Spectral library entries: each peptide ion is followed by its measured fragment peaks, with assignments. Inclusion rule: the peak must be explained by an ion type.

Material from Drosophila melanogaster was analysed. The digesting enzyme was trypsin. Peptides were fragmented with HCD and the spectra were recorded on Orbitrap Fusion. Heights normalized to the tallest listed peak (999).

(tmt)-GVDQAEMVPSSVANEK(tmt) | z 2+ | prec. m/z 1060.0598
230.170[999] (tag ion)
259.197[45] (a1)
287.191[190] (b1)
358.264[183] (a2)
371.193[47] (int VPSS)
376.275[504] (y1)
386.260[183] (b2)
442.230[50] (int PSSVA)
501.287[983] (b3)
505.318[260] (y2)
601.352[110] (y3-H2O)
619.361[463] (y3)
629.345[400] (b4)
672.391[116] (y4-H2O)
690.397[404] (y4)
700.382[339] (b5)
789.470[112] (y5)
801.431[133] (a6)
829.425[947] (b6)
876.499[182] (y6)
932.476[160] (a7)
960.465[972] (b7)
963.538[76] (y7)
1042.572[122] (y8-H2O)
1043.561[154] (y8-NH3)
1051.552[194] (p-NH3^2)
1159.657[111] (y9)
1160.655[147] (y9 isotope)
1290.700[72] (y10)
Certainty: 99%

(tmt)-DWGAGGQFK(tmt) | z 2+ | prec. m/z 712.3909
120.081[34] (imm F)
159.091[64] (imm W)
230.170[999] (tag ion)
243.108[35] (int GGQ)
345.197[918] (b1)
376.275[362] (y1)
503.281[240] (a2)
523.344[295] (y2)
531.276[210] (b2)
560.302[32] (a3)
588.297[305] (b3)
631.339[144] (a4)
634.375[40] (y3-NH3)
651.402[83] (y3)
659.334[225] (b4)
688.360[21] (a5)
703.386[51] (p-H2O^2)
703.878[30] (p-NH3^2)
708.423[153] (y4)
716.355[178] (b5)
745.381[35] (a6)
748.417[21] (y5-NH3)
765.445[335] (y5)
773.377[200] (b6)
836.482[177] (y6)
873.441[155] (a7)
893.503[403] (y7)
901.435[356] (b7)
1020.510[97] (a8)
1048.503[139] (b8)
1062.556[35] (y8-NH3)
1079.582[426] (y8)
Certainty: 99%

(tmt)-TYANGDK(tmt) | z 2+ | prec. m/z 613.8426
136.075[51] (imm Y)
230.169[999] (tag ion)
303.222[143] (a1)
331.217[201] (b1)
358.135[20] (int ANGD)
376.275[322] (y1)
494.280[42] (b2)
548.323[30] (y3)
565.317[31] (b3)
604.836[57] (p-H2O^2)
605.328[111] (p-NH3^2)
662.367[33] (y4)
733.403[38] (y5)
823.413[56] (a6)
851.407[160] (b6)
879.439[41] (y6-NH3)
896.466[203] (y6)
Certainty: 99%

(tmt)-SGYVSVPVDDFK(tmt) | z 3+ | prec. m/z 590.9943
120.081[201] (imm F)
136.076[215] (imm Y)
169.133[660] (int VP-CO)
197.128[139] (int VP)
230.170[384] (tag ion)
312.155[132] (int PVD)
374.222[251] (b2)
376.275[457] (y1)
509.292[149] (a3)
523.343[549] (y2)
537.289[700] (b3)
636.354[395] (b4)
638.370[301] (y3)
695.390[217] (a5)
705.374[675] (b5-H2O)
723.387[999] (b5)
753.398[518] (y4)
822.455[178] (b6)
852.468[239] (y5)
949.520[230] (y6)
Certainty: 99%